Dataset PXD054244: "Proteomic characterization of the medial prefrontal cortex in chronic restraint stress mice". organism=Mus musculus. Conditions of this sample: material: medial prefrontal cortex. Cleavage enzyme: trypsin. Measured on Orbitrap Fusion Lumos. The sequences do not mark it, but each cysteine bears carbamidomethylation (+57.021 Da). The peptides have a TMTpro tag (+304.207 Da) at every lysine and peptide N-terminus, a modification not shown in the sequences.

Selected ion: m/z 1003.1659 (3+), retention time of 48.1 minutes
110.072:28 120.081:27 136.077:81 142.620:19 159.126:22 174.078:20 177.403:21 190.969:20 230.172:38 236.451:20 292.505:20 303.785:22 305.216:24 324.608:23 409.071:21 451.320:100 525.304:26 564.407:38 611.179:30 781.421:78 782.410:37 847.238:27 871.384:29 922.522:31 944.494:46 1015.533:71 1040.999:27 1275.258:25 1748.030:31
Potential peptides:
1. GYQQYAYDGCDYIALNEDLK 90%
Modifications: only the fixed ones
Matched intensity: 49%
Backbone bonds with an ion: 7 of 19
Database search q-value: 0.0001
Order not fixed by the main ion series: G1-Y2, Y7-L15, N16-D18
Interpreted peaks:
110.072 28 n/a
120.081 27 n/a
136.077 81 imm. Y
142.620 19 n/a
159.126 22 n/a
174.078 20 n/a
177.403 21 n/a
190.969 20 n/a
230.172 38 n/a
236.451 20 n/a
292.505 20 n/a
303.785 22 n/a
305.216 24 cleaved tag
324.608 23 n/a
409.071 21 n/a
451.320 100 y1
525.304 26 b2
564.407 38 y2
611.179 30 n/a
781.421 78 b4
782.410 37 n/a
847.238 27 n/a
871.384 29 n/a
922.522 31 y5
944.494 46 b5
1015.533 71 b6
1040.999 27 n/a
1275.258 25 n/a
1748.030 31 n/a